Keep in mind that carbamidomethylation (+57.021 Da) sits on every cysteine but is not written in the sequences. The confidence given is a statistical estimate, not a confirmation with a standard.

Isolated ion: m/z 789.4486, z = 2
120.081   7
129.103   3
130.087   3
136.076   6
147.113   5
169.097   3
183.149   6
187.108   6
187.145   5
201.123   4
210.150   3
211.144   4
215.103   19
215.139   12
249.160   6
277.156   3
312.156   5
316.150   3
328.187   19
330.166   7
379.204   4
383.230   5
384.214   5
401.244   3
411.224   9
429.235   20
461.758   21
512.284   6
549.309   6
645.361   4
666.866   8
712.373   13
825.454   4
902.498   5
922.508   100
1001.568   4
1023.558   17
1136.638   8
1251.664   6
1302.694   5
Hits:
* VKVDLTPIYGLTMK [fairly confident]
Elemental formula: C73H124N16O20S
Calculated monoisotopic mass: 1576.8899 Da
Precursor mass error: -4.6 ppm
Share of listed intensity explained: 83%
Cleavages seen: 9 of 13
Organism: Homo sapiens
Precursor neutral mass: 1576.883 Da
Stretches of unproven order: V1-V3, G10-L11, T12-M13
Identified fragments: 922.508 (y8); 461.758 (y8++); 429.235 (internal VDLT); 328.187 (internal VDL); 215.103 (internal VD); 1023.558 (y9); 712.373 (y6); 215.139 (internal LT); 666.866 (y12-H2O++); 1136.638 (y10); 330.166 (internal DLT); 549.309 (y5); 187.108 (internal VD-CO); 249.160 (internal IY-CO); 136.076 (immonium Y); 1251.664 (y11); 512.284 (y9++); 187.145 (internal LT-CO); 147.113 (y1); 312.156 (internal DLT-H2O); 825.454 (y7); 645.361 (internal PIYGLT); 211.144 (b2-NH3); 379.204 (y3); 129.103 (y1-H2O); 277.156 (internal IY); 130.087 (y1-NH3)

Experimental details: Taxon: Homo sapiens. The sample: method: Q Exactive, LC-MS/MS. Which fragmentation method? HCD.